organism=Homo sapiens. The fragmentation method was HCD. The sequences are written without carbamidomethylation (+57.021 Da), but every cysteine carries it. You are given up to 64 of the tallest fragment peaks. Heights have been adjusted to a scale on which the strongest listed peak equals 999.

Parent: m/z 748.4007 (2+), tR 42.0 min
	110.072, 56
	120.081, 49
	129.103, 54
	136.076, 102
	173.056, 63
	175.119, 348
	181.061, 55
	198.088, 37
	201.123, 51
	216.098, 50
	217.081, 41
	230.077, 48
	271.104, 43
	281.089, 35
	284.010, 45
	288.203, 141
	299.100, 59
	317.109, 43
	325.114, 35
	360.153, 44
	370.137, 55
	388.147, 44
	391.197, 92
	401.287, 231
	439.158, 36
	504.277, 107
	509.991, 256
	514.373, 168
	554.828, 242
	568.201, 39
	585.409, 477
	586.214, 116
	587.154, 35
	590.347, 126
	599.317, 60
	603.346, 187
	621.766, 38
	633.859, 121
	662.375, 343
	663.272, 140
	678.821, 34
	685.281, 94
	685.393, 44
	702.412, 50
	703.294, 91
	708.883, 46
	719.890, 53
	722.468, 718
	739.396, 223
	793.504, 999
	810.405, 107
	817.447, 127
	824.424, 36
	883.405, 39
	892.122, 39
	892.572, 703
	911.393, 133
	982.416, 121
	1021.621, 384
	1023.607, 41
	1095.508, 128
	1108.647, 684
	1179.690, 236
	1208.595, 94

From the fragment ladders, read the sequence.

The 2+ precursor at m/z 748.4007 corresponds to a neutral mass of 1494.787 Da.

y series, C-terminal residue first, counted from water plus a proton (19.018):
y1 175.119: +156.101 = R
y2 288.203: +113.084 = L/I
y3 401.287: +113.084 = L/I
y4 514.373: +113.086 = L/I
y5 585.409: +71.036 = A
y6 722.468: +137.059 = H
y7 793.504: +71.036 = A
y8 892.572: +99.068 = V
y9 1021.621: +129.049 = E
y10 1108.647: +87.026 = S
y11 1179.690: +71.043 = A
Remaining mass between the last y ion and MH+: 316.10 = a stretch that the mass alone does not identify

b series, N-terminal residue first, counted from a proton (1.007):
b2 173.056: +172.049 = tentatively D + G, order unknown
b3 230.077: +57.021 = G
b4 317.109: +87.032 = S
b5 388.147: +71.038 = A
b? 703.294: +315.147 = a stretch that the mass alone does not identify
b? 911.393: +208.099 = tentatively A + H, order unknown
b? 982.416: +71.023 = A
b? 1095.508: +113.092 = L/I
b? 1208.595: +113.087 = L/I
From the final b ion to the whole peptide (MH+ minus water): 269.19 = tentatively L/I + R, order unknown

What the steps support is <gap 172.049>GSASEVAHALLLR; they leave the rest open. Any L could be I.

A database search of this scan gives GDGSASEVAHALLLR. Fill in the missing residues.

GD accounts for the 172.049 gap (calc. 172.048).
Peptide mass: 1494.779 Da (calculated).

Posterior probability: 0.99
Assigned peaks: immonium H 110.072, b2 173.056, y1 175.119, int. GSA-H2O 198.088, int. GSA 216.098, int. SE 217.081, b3 230.077, y2 288.203, b4-H2O 299.100, b4 317.109, a5 360.153, b5-H2O 370.137, b5 388.147, y3 401.287, y4 514.373, y10^2 554.828, y5 585.409, b7-H2O 586.214, y11^2 590.347, y12^2 633.859, y13^2 662.375, b8-H2O 685.281, b8 703.294, y14^2 719.890, y6 722.468, prec-H2O^2 739.396, y7 793.504, y8 892.572, b10 911.393, b11 982.416, y9 1021.621, b12 1095.508, y10 1108.647, y11 1179.690, b13 1208.595